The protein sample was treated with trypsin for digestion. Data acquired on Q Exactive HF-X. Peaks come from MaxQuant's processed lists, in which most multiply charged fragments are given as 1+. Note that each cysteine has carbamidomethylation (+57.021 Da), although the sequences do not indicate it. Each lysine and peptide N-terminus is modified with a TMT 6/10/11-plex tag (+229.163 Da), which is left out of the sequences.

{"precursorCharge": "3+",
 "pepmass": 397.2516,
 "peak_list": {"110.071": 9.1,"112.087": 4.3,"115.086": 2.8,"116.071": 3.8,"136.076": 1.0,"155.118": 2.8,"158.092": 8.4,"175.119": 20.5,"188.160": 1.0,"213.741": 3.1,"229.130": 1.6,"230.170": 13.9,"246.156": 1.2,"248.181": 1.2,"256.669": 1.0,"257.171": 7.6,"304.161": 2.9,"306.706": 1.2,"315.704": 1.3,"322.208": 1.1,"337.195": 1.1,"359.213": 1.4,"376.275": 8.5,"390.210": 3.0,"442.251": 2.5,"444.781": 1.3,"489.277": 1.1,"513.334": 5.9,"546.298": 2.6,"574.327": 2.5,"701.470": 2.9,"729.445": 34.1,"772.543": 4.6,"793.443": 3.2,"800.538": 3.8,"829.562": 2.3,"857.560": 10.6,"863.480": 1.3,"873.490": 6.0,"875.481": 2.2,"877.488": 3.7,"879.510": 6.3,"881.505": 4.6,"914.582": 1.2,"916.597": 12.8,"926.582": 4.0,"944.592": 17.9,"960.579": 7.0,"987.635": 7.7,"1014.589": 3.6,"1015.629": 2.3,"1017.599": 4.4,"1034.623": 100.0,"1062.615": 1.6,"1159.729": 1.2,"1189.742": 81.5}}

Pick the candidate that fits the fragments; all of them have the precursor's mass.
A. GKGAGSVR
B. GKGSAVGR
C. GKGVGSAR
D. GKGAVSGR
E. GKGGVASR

C
The b and y ions that match come to 5 for A, 5 for B, 10 for C, 5 for D and 6 for E.

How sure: confident
Peaks accounted for: imm. R-NH3 = 112.087, y1-NH3 = 158.092, y1 = 175.119, y2-NH3 = 229.130, intact tag = 230.170, y2 = 246.156, y4 = 390.210, y5 = 489.277, y6 = 546.298, b3 = 701.470, a4 = 772.543, b4 = 800.538, a5 = 829.562, b5 = 857.560, a6 = 916.597, b6-H2O = 926.582, b6 = 944.592, a7 = 987.635, b7 = 1015.629, prec = 1189.742